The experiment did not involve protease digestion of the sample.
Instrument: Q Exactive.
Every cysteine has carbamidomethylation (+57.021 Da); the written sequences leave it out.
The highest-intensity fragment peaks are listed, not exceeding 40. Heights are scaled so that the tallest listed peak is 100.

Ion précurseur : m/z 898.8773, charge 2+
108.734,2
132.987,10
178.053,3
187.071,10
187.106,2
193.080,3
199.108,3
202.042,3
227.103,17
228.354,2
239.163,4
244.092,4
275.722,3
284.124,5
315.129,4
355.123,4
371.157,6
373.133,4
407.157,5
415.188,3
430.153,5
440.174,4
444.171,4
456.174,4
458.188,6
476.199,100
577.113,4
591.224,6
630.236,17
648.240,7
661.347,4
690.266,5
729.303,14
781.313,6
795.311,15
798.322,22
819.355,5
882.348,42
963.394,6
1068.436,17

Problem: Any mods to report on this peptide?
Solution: No, nothing to report.

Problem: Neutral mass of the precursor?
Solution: 1795.740 Da [(m/z − 1.00728) × 2].

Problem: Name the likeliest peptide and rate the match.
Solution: GEEDQAVSVSFGDPEGSS (0.99)

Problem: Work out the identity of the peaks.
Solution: b2 (187.071), internal VS (187.106), y2 (193.080), internal PE-CO (199.108), internal PE (227.103), internal DQ (244.092), internal PEG (284.124), internal DQA (315.129), internal EDQ-H2O (355.123), internal PEGS (371.157), internal EDQ (373.133), internal SFGD (407.157), internal EDQA (444.171), y5-H2O (458.188), y5 (476.199), y6 (591.224), b6 (630.236), y7 (648.240), b7 (729.303), y8 (795.311), b8-H2O (798.322), y9 (882.348), y10-H2O (963.394), y11 (1068.436)

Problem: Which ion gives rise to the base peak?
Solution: m/z 476.199 is y5: the last 5 residues (PEGSS), charge 1+.

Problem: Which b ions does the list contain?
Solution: b2, b6 and b7.